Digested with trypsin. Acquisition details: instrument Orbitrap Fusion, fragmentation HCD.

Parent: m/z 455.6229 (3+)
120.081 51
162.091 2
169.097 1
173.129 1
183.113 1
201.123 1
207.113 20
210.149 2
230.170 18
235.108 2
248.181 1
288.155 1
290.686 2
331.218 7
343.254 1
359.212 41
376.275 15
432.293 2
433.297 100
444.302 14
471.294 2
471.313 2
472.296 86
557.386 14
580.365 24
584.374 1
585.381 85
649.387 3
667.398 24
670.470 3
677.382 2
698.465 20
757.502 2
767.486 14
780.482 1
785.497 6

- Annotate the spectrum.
  376.275 y1
433.297 y2
580.365 y3
290.686 y3^2
667.398 y4
780.482 y5
359.212 b1
472.296 b2
585.381 b3
698.465 b4
785.497 b5
649.387 y4-18
767.486 b5-18
331.218 a1
444.302 a2
557.386 a3
670.470 a4
757.502 a5
173.129 LS-28 internal
183.113 LS-18 internal
201.123 LS internal
207.113 SF-28 internal
235.108 SF internal
120.081 imm. F
230.170 tag ion

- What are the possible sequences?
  {"[+229.1629]-ELLLSFGK[+229.1629]": "almost certain"}

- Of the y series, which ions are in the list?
  y1, y2, y3, y4 and y5.

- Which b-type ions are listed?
  b1, b2, b3, b4 and b5.

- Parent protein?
  Splicing factor U2AF 50 kDa subunit (U2af50, Q24562), residues 225 to 232.

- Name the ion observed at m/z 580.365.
  For m/z 580.365, the assignment is y3: the last 3 residues (FGK), charge 1+.